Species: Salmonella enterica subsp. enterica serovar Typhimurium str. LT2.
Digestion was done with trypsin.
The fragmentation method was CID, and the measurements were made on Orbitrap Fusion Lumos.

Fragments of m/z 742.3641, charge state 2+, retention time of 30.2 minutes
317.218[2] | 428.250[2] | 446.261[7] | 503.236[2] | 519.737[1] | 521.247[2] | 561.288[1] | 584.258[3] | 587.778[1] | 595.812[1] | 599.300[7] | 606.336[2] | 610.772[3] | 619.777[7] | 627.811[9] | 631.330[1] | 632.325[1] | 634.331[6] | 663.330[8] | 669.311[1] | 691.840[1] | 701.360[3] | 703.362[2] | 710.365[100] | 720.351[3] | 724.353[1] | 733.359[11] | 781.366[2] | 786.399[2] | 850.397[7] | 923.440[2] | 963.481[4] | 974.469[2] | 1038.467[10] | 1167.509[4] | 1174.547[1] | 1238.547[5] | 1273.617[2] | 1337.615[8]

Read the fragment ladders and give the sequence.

From precursor m/z 742.3641 and charge 2+, the neutral mass comes to 1482.714 Da.

y ions: C-terminus first, starting mass water plus a proton (19.018):
y(n) 317.218: +298.200 = an unread stretch
y(n) 446.261: +129.043 = E
y(n) 561.288: +115.027 = D
y(n) 632.325: +71.037 = A
y(n) 703.362: +71.037 = A
y(n) 850.397: +147.035 = M(+15.99)
y(n) 963.481: +113.084 = L/I
Remainder from the last y ion to MH+: 520.24 = an unread stretch

b series, read from the N-terminus, beginning at a proton (1.007):
b(n) 521.247: +520.240 = an unread stretch
b(n) 634.331: +113.084 = L/I
b(n) 781.366: +147.035 = M(+15.99)
b(n) 923.440: +142.074 = possibly A + A
b(n) 1038.467: +115.027 = D
b(n) 1167.509: +129.042 = E
b(n) 1238.547: +71.038 = A
b(n) 1337.615: +99.068 = V
Interval from the last b ion to the full peptide (MH+ less H2O): 128.10 = K

Reading, N- to C-terminus: {520.240}LM(ox)AADEAVK (unresolved stretches are given as masses). Read L as L or I.

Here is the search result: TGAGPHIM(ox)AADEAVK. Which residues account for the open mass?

520.240 Da is TGAGPH, whose residues add up to 520.239.
Peptide mass: 1482.714 Da (calculated).

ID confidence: very high, 99%
Assigned peaks: 317.218 y3; 428.250 y4-18; 446.261 y4; 503.236 b6-18; 519.737 b11^2; 521.247 b6; 561.288 y5; 584.258 b12^2; 595.812 y12-64^2; 599.300 y11^2; 606.336 a7; 610.772 b13-18^2; 619.777 b13^2; 627.811 y12^2; 631.330 y13-64^2; 632.325 y6; 634.331 b7; 663.330 y13^2; 669.311 b14^2; 691.840 y14^2; 703.362 y7; 710.365 p-64^2; 733.359 p-18^2; 781.366 b8; 786.399 y8-64; 850.397 y8; 923.440 b10; 963.481 y9; 974.469 b11-64; 1038.467 b11; 1167.509 b12; 1174.547 b13-64; 1238.547 b13; 1273.617 b14-64; 1337.615 b14